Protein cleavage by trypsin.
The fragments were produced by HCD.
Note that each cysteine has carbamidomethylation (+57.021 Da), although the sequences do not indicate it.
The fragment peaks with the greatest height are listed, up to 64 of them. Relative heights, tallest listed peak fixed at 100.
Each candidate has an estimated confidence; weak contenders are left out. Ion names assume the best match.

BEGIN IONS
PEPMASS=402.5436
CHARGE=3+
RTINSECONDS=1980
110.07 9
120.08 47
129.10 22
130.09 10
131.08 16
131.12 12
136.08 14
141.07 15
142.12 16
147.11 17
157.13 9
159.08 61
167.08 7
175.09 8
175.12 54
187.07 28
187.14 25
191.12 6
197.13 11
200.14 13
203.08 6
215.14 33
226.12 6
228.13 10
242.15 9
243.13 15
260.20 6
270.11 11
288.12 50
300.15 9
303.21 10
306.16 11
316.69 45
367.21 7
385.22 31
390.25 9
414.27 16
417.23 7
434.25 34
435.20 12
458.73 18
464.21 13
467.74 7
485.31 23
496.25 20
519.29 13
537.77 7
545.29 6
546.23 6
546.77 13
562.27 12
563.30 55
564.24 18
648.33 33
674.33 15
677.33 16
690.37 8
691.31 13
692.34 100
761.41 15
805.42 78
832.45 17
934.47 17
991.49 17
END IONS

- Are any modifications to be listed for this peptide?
  The answer is no.

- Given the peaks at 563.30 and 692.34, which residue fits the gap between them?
  Gap of 129.04 observed, consistent with residue mass 129.04 for glutamate (E).

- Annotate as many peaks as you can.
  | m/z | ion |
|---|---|
| 129.10 | y1-H2O+ |
| 130.09 | y1-NH3+ |
| 147.11 | y1+ |
| 187.14 | a2+ |
| 197.13 | b2-H2O+ |
| 215.14 | b2+ |
| 270.11 | internal-TGE-H2O |
| 288.12 | internal-TGE |
| 300.15 | internal-GEL |
| 303.21 | y2+ |
| 417.23 | y3-NH3+ |
| 434.25 | y3+ |
| 458.73 | y7-H2O++ |
| 467.74 | y7++ |
| 496.25 | y8++ |
| 537.77 | y9-H2O++ |
| 545.29 | y4-H2O+ |
| 546.23 | internal-EEMR |
| 546.77 | y9++ |
| 563.30 | y4+ |
| 674.33 | y5-H2O+ |
| 692.34 | y5+ |
| 805.42 | y6+ |
| 934.47 | y7+ |
| 991.49 | y8+ |

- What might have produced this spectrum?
  1. ITGELEEMRK (confidence 0.99)